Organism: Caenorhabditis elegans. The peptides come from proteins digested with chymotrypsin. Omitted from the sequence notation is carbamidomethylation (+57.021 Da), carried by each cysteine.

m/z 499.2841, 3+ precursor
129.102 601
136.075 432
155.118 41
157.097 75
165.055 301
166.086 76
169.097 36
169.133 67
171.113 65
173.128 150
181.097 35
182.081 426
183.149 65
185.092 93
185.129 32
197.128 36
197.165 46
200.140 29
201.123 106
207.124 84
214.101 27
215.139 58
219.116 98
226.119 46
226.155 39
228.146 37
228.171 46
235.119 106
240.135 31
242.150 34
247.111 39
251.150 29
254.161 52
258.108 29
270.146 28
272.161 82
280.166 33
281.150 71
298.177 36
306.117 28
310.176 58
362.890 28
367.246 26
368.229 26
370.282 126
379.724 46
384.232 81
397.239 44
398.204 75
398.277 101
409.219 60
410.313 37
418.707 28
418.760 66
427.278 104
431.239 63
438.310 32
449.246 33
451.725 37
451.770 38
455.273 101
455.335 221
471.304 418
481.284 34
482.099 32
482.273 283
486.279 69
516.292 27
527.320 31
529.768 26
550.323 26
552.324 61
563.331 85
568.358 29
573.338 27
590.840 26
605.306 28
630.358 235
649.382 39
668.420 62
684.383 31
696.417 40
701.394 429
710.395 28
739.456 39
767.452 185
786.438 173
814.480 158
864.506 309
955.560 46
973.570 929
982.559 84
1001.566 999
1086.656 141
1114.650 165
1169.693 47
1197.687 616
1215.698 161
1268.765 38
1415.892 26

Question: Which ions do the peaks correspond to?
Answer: 182.081 (y1); 281.150 (y2); 486.279 (b4); 696.417 (b6); 767.452 (b7); 384.232 (b7 2+); 864.506 (b8); 1001.566 (b9); 1114.650 (b10); 1215.698 (b11); 1197.687 (b11-H2O); 668.420 (a6); 739.456 (a7); 973.570 (a9); 1086.656 (a10); 367.246 (int(RPI)); 516.292 (int(PIAPH)); 136.075 (imm(Y))

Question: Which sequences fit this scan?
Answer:
* SKNRPIAPHLTVY (firm, 99%)

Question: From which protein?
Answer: Succinate dehydrogenase cytochrome b560 subunit, mitochondrial (mev-1, P41956), residues 49 to 61.

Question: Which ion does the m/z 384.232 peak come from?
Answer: The annotation at m/z 384.232 is b7 2+, which stands for the first 7 residues (SKNRPIA), charge 2+.

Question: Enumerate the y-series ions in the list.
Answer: y1 and y2.

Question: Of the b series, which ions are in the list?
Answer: b4, b6, b7, b8, b9, b10 and b11.